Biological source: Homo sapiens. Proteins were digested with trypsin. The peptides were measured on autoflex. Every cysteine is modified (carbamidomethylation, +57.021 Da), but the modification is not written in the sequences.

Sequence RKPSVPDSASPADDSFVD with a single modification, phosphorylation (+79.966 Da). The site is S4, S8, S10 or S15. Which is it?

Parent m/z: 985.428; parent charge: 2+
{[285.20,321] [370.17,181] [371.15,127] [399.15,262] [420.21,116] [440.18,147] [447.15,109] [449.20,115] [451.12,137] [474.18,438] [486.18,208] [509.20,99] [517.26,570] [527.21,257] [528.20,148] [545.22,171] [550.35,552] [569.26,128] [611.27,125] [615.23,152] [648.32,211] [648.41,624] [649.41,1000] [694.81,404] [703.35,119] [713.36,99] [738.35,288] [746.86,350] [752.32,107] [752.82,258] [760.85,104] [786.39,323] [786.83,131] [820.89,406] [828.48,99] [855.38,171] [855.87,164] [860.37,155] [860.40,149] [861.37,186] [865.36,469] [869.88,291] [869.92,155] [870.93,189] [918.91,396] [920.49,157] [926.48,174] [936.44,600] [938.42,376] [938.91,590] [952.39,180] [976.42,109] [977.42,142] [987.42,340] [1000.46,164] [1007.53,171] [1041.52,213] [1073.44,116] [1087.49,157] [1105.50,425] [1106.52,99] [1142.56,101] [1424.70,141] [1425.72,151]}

Modified at S4: RKPS(ph)VPDSASPADDSFVD. Checked against b(5) at 648.32 and b(7) at 860.40: S4 fits, no fit for S8. The modification must be on S4, not on S10, to fit b(5) at 648.32, b(7) at 860.40 and y(9) at 952.39. S4 accounts for b(13)++ at 694.81, y(8) at 865.36 and b(10) at 1105.50, which S15 cannot do.

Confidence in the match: 0.99
Peaks accounted for:
| m/z | ion |
|---|---|
| 865.36 | y(8) |
| 952.39 | y(9) |
| 285.20 | b(2) |
| 648.32 | b(5) |
| 860.40 | b(7) |
| 1105.50 | b(10) |
| 694.81 | b(13)++ |
| 752.32 | b(14)++ |
| 918.91 | b(17)++ |
| 449.20 | y(4)-H2O |
| 550.35 | b(5)-H3PO4 |
| 920.49 | b(9)-H3PO4 |
| 1000.46 | b(9)-H2O |
| 1007.53 | b(10)-H3PO4 |
| 1087.49 | b(10)-H2O |
| 703.35 | b(14)-H3PO4++ |
| 746.86 | b(15)-H3PO4++ |
| 786.83 | b(15)-H2O++ |
| 860.37 | b(16)-H2O++ |
| 869.92 | b(17)-H3PO4++ |
| 936.44 | precursor-H3PO4++ |
| 976.42 | precursor-H2O++ |
| 371.15 | int PDSA |
| 399.15 | int PADD |